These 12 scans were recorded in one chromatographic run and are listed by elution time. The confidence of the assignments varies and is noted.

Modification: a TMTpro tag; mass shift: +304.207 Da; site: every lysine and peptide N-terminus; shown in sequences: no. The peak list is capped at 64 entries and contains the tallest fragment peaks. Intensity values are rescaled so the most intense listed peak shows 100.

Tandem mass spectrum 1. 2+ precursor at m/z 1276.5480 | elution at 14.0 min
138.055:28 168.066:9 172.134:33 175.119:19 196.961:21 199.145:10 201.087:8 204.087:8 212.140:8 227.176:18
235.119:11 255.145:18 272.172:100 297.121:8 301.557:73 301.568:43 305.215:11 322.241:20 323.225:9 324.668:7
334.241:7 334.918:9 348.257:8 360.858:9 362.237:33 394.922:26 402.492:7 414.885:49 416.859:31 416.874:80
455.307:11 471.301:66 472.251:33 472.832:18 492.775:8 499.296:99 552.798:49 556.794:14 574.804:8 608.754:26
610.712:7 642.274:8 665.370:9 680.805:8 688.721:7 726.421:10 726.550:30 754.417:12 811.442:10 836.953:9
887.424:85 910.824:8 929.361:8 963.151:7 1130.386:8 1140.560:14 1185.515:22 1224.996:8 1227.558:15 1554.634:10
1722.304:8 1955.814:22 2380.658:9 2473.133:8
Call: GHPSAGAEEEGGS[Phospho]DGSAAEAEPR
Estimated confidence: 0.90
Calculated mass: 2551.0785 Da; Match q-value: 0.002
Assignments:
272.172	y2
499.296	b2
887.424	y9
471.301	a2
362.237	b1
472.251	y4
1955.814	y21-H3PO4
1185.515	y13-H3PO4
175.119	y1
255.145	y2-NH3
1227.558	precursor-H3PO4^2
1140.560	b9
754.417	b5
305.215	cleaved tag
235.119	int HP
726.421	a5
811.442	b6
665.370	b4-H2O
201.087	int AE
334.241	a1

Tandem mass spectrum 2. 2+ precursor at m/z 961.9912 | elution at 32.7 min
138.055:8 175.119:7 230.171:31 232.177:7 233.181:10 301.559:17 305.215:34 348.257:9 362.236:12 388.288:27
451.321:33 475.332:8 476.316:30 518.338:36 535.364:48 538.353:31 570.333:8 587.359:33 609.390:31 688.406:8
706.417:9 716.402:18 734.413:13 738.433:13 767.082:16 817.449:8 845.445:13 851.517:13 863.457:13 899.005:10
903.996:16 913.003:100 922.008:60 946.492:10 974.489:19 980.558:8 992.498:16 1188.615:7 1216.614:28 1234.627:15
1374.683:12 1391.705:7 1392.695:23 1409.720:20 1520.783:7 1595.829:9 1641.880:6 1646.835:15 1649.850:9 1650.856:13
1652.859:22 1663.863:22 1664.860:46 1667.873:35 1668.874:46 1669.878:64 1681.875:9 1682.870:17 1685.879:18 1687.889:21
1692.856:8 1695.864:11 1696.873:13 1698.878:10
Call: GRS[Phospho]EEELEASK
Estimated confidence: 0.99
Calculated mass: 1921.9643 Da; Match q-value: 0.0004
Assignments:
913.003	precursor-H3PO4^2
518.338	b2
305.215	cleaved tag
451.321	y1
587.359	b3-H3PO4
538.353	y2
609.390	y3
1216.614	b8-H3PO4
974.489	b6-H3PO4
716.402	b4-H3PO4
851.517	y5
845.445	b5-H3PO4
738.433	y4
1374.683	b10-H3PO4
362.236	b1
980.558	y6

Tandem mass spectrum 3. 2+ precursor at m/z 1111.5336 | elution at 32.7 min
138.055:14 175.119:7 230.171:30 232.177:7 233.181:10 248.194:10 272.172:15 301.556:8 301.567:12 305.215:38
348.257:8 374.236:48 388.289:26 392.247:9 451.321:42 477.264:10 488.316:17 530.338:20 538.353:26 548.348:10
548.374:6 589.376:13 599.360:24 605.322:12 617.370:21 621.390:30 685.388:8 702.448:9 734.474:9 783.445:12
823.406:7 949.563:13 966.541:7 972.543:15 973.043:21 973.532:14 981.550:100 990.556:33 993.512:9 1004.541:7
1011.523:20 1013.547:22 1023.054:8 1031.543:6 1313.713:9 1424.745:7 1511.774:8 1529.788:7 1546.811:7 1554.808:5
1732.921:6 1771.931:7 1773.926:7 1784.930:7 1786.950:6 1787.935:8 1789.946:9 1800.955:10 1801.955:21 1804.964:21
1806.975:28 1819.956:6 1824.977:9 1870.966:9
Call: SRS[Phospho]PSTES[Phospho]QLM[Oxidation]SK
Estimated confidence: 0.45
Competing matches: SRS[Phospho]PS[Phospho]TESQLM[Oxidation]SK - 0.25; SRS[Phospho]PST[Phospho]ESQLM[Oxidation]SK - 0.15
The doubt is over which residue is modified.
Assignments (first sequence):
451.321	y1
305.215	cleaved tag
621.390	y3-CH4SO
538.353	y2
617.370	b3-H3PO4
530.338	b2-H2O
548.348	b2
392.247	b1
734.474	y4-CH4SO
685.388	y3
1031.543	b7-H3PO4

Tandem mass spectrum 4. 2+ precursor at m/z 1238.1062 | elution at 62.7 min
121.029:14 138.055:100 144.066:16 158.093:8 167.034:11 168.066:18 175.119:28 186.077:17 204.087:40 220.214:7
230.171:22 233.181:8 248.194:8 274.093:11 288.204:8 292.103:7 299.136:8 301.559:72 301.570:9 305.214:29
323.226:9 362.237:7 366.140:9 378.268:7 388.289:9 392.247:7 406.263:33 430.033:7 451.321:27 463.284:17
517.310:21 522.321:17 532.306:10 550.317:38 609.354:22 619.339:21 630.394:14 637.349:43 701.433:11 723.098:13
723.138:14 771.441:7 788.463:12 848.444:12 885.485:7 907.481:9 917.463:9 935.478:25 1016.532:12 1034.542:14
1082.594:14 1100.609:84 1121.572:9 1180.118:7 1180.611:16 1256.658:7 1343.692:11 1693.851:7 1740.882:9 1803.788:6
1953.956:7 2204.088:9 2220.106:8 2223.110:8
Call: TGSSPNSVSSS[Phospho]PTNSAITQLR
Estimated confidence: 0.90
Competing matches: TGSSPNSVSS[Phospho]SPTNSAITQLR - 0.10
The doubt is over which residue is modified.
Calculated mass: 2474.1975 Da
Assignments (first sequence):
1100.609	y10
637.349	b4
550.317	b3
406.263	b1
305.214	cleaved tag
175.119	y1
935.478	b7
609.354	a4
619.339	b4-H2O
517.310	y4
522.321	a3
463.284	b2
1034.542	b8
1082.594	y10-H2O
630.394	y5
848.444	b6
1016.532	b8-H2O
788.463	y7
701.433	y6
1343.692	y13-H3PO4
532.306	b3-H2O
1740.882	y17-H3PO4
907.481	a7
1121.572	b9
917.463	b7-H2O
288.204	y2
158.093	y1-NH3
299.136	int SPN
378.268	a1
771.441	y7-NH3
1256.658	y12-H3PO4
885.485	y8-NH3

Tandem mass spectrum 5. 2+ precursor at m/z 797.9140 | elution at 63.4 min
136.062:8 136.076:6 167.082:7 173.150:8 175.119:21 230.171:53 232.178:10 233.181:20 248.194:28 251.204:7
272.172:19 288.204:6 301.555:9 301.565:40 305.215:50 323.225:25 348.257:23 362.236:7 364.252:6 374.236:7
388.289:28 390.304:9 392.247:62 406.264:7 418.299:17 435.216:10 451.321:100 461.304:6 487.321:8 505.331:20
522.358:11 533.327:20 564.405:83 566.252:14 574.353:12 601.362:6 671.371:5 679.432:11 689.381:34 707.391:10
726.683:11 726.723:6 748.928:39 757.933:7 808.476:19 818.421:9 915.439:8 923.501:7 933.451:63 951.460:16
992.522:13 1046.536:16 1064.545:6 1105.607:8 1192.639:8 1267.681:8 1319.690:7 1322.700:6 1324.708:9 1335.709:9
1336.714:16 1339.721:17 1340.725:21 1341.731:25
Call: SLS[Phospho]DEDLK
Estimated confidence: 0.99
Calculated mass: 1593.8148 Da; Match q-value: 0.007
Assignments:
451.321	y1
564.405	y2
933.451	b6-H3PO4
392.247	b1
305.215	cleaved tag
748.928	precursor-H3PO4^2
689.381	b4-H3PO4
505.331	b2
808.476	y4
1046.536	b7-H3PO4
992.522	y6-H3PO4
574.353	b3-H3PO4
679.432	y3
818.421	b5-H3PO4
487.321	b2-H2O
1105.607	y7-H3PO4
923.501	y5
364.252	a1

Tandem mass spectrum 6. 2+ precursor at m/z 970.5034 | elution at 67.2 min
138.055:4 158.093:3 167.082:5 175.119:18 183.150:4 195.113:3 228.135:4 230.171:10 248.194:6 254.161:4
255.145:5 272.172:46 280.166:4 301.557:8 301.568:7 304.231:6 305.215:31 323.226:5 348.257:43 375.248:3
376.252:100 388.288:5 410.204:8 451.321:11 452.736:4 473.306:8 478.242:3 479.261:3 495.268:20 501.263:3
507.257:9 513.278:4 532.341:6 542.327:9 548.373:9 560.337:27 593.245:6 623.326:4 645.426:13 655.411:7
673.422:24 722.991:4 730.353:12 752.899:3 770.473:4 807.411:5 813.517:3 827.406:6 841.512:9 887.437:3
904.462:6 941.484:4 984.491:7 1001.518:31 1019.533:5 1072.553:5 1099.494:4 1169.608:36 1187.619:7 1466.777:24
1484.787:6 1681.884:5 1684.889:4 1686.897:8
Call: APSLPAPPPSGAPGS[Phospho]PR
Estimated confidence: 0.99
Calculated mass: 1938.9889 Da; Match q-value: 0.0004
Assignments:
376.252	b1
272.172	y2
348.257	a1
1169.608	y13-H3PO4
1001.518	y11-H3PO4
305.215	cleaved tag
560.337	b3
673.422	b4
1466.777	y16-H3PO4
495.268	y5-H3PO4
175.119	y1
645.426	a4
507.257	int PPPSGA
542.327	b3-H2O
841.512	b6
410.204	int PPSGA
473.306	b2
655.411	b4-H2O
532.341	a3
593.245	y5
904.462	y10-H3PO4
255.145	y2-NH3
1072.553	y12-H3PO4
807.411	y9-H3PO4
452.736	y10-H3PO4^2
770.473	b5
1099.494	y11
623.326	y7-H3PO4
254.161	y2-H2O
158.093	y1-NH3
195.113	int PP
501.263	y11-H3PO4^2
813.517	a6

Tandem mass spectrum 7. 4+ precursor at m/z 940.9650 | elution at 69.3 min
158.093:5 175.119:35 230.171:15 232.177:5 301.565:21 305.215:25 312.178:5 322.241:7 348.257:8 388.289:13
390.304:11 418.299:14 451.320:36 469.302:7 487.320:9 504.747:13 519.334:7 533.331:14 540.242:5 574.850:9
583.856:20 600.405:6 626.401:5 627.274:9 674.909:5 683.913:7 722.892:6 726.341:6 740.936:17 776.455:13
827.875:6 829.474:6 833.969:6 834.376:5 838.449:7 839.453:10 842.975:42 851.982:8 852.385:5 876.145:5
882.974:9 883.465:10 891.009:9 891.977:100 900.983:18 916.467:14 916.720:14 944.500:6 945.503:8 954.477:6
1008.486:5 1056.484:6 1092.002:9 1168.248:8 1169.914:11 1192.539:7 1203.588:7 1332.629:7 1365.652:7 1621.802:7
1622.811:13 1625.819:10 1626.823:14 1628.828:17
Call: KAEGATLSNATGAVESTSQAGDRGS[Phospho]VSSYDR
Estimated confidence: 0.98
Calculated mass: 3759.8198 Da
Assignments:
175.119	y1
305.215	cleaved tag
583.856	b6^2
740.936	b9^2
916.720	precursor-H3PO4^4 isotope
916.467	precursor-H3PO4^4
533.331	b5^2
504.747	y9-H3PO4^2
776.455	b10^2
891.009	b13^2
627.274	y5
1092.002	y22-H3PO4^2
574.850	b6-H2O^2
683.913	b8^2
1192.539	y24-H3PO4^2
469.302	b3^2
1056.484	y21-H3PO4^2
726.341	y6
827.875	y16-H3PO4^2
540.242	y4
1008.486	y9-H3PO4
852.385	y8-H3PO4
158.093	y1-NH3
674.909	b8-H2O^2

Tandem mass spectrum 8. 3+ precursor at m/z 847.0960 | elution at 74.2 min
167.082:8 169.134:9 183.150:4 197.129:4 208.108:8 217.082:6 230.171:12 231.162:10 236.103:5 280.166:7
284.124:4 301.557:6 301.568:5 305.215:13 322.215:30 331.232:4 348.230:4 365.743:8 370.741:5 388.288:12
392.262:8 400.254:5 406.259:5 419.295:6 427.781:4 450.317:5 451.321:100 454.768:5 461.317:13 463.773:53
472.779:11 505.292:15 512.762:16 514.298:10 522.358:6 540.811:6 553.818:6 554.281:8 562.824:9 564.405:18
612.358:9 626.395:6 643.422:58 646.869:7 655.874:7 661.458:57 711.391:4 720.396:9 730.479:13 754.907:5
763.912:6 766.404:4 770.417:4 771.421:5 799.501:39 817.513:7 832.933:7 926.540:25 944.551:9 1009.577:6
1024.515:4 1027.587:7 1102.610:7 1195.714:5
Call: RIS[Phospho]PADTPVSESSS[Phospho]PLK
Estimated confidence: 0.98
Calculated mass: 2538.2629 Da
Assignments:
451.321	y1
643.422	b3-H3PO4
661.458	y3
463.773	b6-H3PO4^2
322.215	b3-H3PO4^2
926.540	b6-H3PO4
564.405	y2
512.762	b6^2
461.317	b1
305.215	cleaved tag
730.479	y4-H3PO4
514.298	b7-H3PO4^2
231.162	b1^2
562.824	b8-H3PO4^2
720.396	b11-H3PO4^2
612.358	b9-H3PO4^2
169.134	int PV-CO
554.281	b7-H2O^2
365.743	y4-H3PO4^2
817.513	y5-H3PO4
1027.587	b7-H3PO4
655.874	b10-H3PO4^2
217.082	int DT
763.912	b12-H3PO4^2
406.259	b5-H3PO4^2
370.741	b4-H3PO4^2
1024.515	b6
284.124	int PAD
331.232	y3^2
197.129	int PV

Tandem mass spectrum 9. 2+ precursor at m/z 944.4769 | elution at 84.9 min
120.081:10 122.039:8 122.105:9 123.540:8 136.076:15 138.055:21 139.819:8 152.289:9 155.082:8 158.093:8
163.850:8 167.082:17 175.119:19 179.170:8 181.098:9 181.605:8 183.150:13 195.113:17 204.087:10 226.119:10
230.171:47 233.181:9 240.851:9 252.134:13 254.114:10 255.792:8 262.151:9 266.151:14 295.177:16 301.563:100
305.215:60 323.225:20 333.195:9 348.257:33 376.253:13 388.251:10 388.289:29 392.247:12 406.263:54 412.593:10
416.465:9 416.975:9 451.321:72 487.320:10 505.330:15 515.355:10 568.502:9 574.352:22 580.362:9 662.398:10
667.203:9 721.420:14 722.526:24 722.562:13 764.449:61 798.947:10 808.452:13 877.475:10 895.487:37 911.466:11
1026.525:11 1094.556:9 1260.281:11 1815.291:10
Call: TVS[Phospho]FSSMPSEK
Estimated confidence: 0.90
Competing matches: TVSFS[Phospho]SMPSEK - 0.05
The doubt is over which residue is modified.
Calculated mass: 1886.9346 Da; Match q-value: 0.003
Assignments (first sequence):
451.321	y1
764.449	y4
305.215	cleaved tag
406.263	b1
895.487	y5
574.352	b3-H3PO4
505.330	b2
721.420	b4-H3PO4
808.452	b5-H3PO4
1026.525	b7-H3PO4
120.081	F immonium
487.320	b2-H2O
877.475	y5-H2O
580.362	y2

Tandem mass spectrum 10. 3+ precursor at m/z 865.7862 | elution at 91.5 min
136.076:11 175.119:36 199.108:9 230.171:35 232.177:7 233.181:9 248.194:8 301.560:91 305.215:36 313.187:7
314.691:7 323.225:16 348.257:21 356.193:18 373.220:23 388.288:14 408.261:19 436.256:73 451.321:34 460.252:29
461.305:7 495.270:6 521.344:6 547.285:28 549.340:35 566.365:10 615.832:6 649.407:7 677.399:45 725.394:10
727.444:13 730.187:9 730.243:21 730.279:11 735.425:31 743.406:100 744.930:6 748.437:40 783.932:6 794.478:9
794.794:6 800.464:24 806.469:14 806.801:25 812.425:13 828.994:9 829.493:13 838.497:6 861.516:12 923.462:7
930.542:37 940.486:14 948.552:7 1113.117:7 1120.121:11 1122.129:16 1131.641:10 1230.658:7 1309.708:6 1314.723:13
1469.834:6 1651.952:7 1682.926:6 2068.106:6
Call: MLQALS[Phospho]PKQS[Phospho]PVSSPTR
Estimated confidence: 0.99
Calculated mass: 2594.3190 Da; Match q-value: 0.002
Assignments:
743.406	y7
436.256	b1
677.399	b3
748.437	b4
930.542	b6-H3PO4
305.215	cleaved tag
175.119	y1
549.340	b2
735.425	y11-H3PO4^2
460.252	y4
547.285	y5
373.220	y3
408.261	a1
356.193	y3-NH3
940.486	y9-H3PO4
812.425	y8-H3PO4
861.516	b5
725.394	y7-H2O
794.478	b9-H3PO4^2
199.108	int PT
313.187	int LQA
649.407	a3
1469.834	y11-H3PO4
521.344	a2

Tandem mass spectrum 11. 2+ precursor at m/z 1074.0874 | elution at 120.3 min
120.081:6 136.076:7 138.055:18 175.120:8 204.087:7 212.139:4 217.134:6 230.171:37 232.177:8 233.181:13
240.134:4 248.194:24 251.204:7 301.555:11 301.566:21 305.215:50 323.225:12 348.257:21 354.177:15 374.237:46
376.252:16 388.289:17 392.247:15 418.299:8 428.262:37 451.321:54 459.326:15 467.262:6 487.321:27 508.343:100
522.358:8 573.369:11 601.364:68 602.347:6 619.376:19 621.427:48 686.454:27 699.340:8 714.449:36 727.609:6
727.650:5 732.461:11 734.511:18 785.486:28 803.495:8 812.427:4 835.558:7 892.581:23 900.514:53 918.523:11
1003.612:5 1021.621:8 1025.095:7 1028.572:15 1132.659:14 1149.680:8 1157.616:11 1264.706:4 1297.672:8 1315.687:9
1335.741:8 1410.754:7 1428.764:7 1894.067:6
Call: S[Phospho]LNIADQEGTLLGK
Estimated confidence: 0.99
Calculated mass: 2146.1532 Da; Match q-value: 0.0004
Assignments:
508.343	y2
601.364	b3-H3PO4
451.321	y1
900.514	b6-H3PO4
305.215	cleaved tag
621.427	y3
714.449	b4-H3PO4
785.486	b5-H3PO4
487.321	b2-H3PO4
892.581	y6
734.511	y4
1028.572	b7-H3PO4
1132.659	y8-NH3
1157.616	b8-H3PO4
1315.687	b10-H3PO4
1335.741	y10
699.340	b3
1149.680	y8
1021.621	y7
1025.095	precursor-H3PO4^2
835.558	y5
1428.764	b11-H3PO4
1003.612	y7-H2O
1264.706	y9
812.427	b4

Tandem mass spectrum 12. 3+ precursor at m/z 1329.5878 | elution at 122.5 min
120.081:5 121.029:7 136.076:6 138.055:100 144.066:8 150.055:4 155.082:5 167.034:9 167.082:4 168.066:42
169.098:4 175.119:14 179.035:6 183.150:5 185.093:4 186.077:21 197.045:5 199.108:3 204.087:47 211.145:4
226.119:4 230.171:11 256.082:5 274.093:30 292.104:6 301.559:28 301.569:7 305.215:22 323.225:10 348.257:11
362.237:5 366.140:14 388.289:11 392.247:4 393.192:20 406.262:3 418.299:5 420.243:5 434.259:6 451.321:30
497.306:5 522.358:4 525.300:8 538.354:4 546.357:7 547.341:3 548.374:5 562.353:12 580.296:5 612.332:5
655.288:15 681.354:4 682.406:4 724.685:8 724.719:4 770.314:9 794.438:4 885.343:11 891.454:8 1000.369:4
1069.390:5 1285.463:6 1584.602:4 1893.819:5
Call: GYSS[Phospho]LDQSPDEKPLVALDTDS[Phospho]DDDFDMSR
Estimated confidence: 0.45
Competing matches: GYSSLDQS[Phospho]PDEKPLVALDTDS[Phospho]DDDFDMSR - 0.45
The doubt is over which residue is modified.
Assignments (first sequence):
305.215	cleaved tag
393.192	y3
655.288	y5
175.119	y1
885.343	y7
770.314	y6
525.300	b2
1285.463	y11-H3PO4
136.076	Y immonium
120.081	F immonium
612.332	b3
1893.819	y17-H3PO4
362.237	b1
1069.390	y9-H3PO4
497.306	a2
681.354	b4-H3PO4
1000.369	y8
1584.602	y14-H3PO4
794.438	b5-H3PO4

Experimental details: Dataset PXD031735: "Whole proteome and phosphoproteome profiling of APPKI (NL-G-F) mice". Source species: Mus musculus. Sample conditions: material: brain. Protease for the digest: trypsin. The instrument in this experiment was Q Exactive HF; ions were fragmented by HCD.